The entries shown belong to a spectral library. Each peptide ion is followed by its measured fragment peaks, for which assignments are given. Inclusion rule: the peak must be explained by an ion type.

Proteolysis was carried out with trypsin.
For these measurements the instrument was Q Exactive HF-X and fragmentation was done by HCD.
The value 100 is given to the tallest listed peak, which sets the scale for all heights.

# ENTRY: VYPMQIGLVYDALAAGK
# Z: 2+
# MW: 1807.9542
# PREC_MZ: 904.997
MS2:
m/z 101.073; rel 7; ann immonium Q
m/z 136.078; rel 21; ann immonium Y
m/z 147.115; rel 8; ann y1
m/z 201.108; rel 25; ann int PM-CO
m/z 204.137; rel 17; ann y2
m/z 229.104; rel 30; ann int PM
m/z 235.147; rel 34; ann a2
m/z 260.110; rel 7; ann int MQ
m/z 263.143; rel 18; ann b2
m/z 275.175; rel 16; ann y3
m/z 346.213; rel 19; ann y4
m/z 357.163; rel 100; ann int PMQ
m/z 360.199; rel 8; ann b3
m/z 459.298; rel 7; ann y5
m/z 470.250; rel 31; ann int PMQI
m/z 527.271; rel 9; ann int PMQIG
m/z 530.336; rel 14; ann y6
m/z 640.359; rel 15; ann int PMQIGL
m/z 645.364; rel 10; ann y7
m/z 650.875; rel 11; ann y13-H2O^2
m/z 732.389; rel 12; ann b6
m/z 773.928; rel 53; ann y15^2
m/z 808.430; rel 35; ann y8
m/z 855.460; rel 10; ann y16^2
m/z 890.476; rel 8; ann y9-NH3
m/z 907.499; rel 33; ann y9
m/z 1020.586; rel 16; ann y10
m/z 1077.607; rel 90; ann y11
m/z 1190.692; rel 41; ann y12
m/z 1318.754; rel 17; ann y13
m/z 1546.846; rel 15; ann y15
Assignment confidence: very strong

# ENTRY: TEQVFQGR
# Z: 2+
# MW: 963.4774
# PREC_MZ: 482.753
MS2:
m/z 101.073; rel 46; ann immonium Q
m/z 102.057; rel 25; ann immonium E
m/z 120.083; rel 25; ann immonium F
m/z 203.105; rel 98; ann a2
m/z 231.101; rel 49; ann b2
m/z 232.144; rel 27; ann y2
m/z 343.178; rel 14; ann y3-NH3
m/z 359.161; rel 29; ann b3
m/z 360.204; rel 26; ann y3
m/z 507.274; rel 100; ann y4
m/z 606.344; rel 79; ann y5
m/z 734.405; rel 96; ann y6
Assignment confidence: very strong

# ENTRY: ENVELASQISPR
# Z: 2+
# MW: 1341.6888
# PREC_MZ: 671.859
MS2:
m/z 102.057; rel 12; ann a1
m/z 157.136; rel 10; ann int LA-CO
m/z 173.131; rel 11; ann int IS-CO
m/z 175.121; rel 9; ann y1
m/z 185.131; rel 9; ann int LA
m/z 201.126; rel 16; ann int IS
m/z 214.121; rel 11; ann int NV
m/z 226.085; rel 29; ann b2-H2O
m/z 229.121; rel 20; ann int VE
m/z 244.096; rel 68; ann b2
m/z 272.176; rel 28; ann y2
m/z 325.155; rel 42; ann b3-H2O
m/z 341.197; rel 11; ann y3-H2O
m/z 343.165; rel 25; ann b3
m/z 359.208; rel 39; ann y3
m/z 454.199; rel 27; ann b4-H2O
m/z 472.211; rel 16; ann b4
m/z 472.294; rel 19; ann y4
m/z 567.285; rel 9; ann b5-H2O
m/z 600.355; rel 16; ann y5
m/z 687.388; rel 70; ann y6
m/z 758.426; rel 100; ann y7
m/z 871.512; rel 71; ann y8
m/z 1000.556; rel 64; ann y9
m/z 1099.624; rel 19; ann y10
Assignment confidence: very strong

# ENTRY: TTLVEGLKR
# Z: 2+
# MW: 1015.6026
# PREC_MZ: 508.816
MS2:
m/z 175.110; rel 37; ann a2
m/z 185.095; rel 33; ann b2-H2O
m/z 203.105; rel 54; ann b2
m/z 298.180; rel 61; ann b3-H2O
m/z 407.766; rel 42; ann y7^2
m/z 473.326; rel 50; ann y4
m/z 602.370; rel 100; ann y5
m/z 701.440; rel 92; ann y6
m/z 814.526; rel 87; ann y7
Assignment confidence: very strong

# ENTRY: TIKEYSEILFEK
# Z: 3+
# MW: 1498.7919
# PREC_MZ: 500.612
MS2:
m/z 102.057; rel 28; ann immonium E
m/z 120.083; rel 55; ann immonium F
m/z 129.104; rel 66; ann y1-H2O
m/z 130.089; rel 22; ann y1-NH3
m/z 136.078; rel 26; ann immonium Y
m/z 147.115; rel 42; ann y1
m/z 187.147; rel 100; ann a2
m/z 199.183; rel 10; ann int IL-CO
m/z 215.142; rel 21; ann b2
m/z 227.179; rel 10; ann int IL
m/z 233.168; rel 14; ann int LF-CO
m/z 243.136; rel 10; ann int EI
m/z 258.149; rel 39; ann y2-H2O
m/z 261.164; rel 15; ann int LF
m/z 276.159; rel 35; ann y2
m/z 277.123; rel 11; ann int FE
m/z 423.230; rel 68; ann y3
m/z 472.288; rel 10; ann b4
m/z 536.316; rel 83; ann y4
m/z 635.345; rel 13; ann b5
m/z 643.349; rel 17; ann y10^2
m/z 649.403; rel 38; ann y5
m/z 851.426; rel 22; ann b7
Assignment confidence: very strong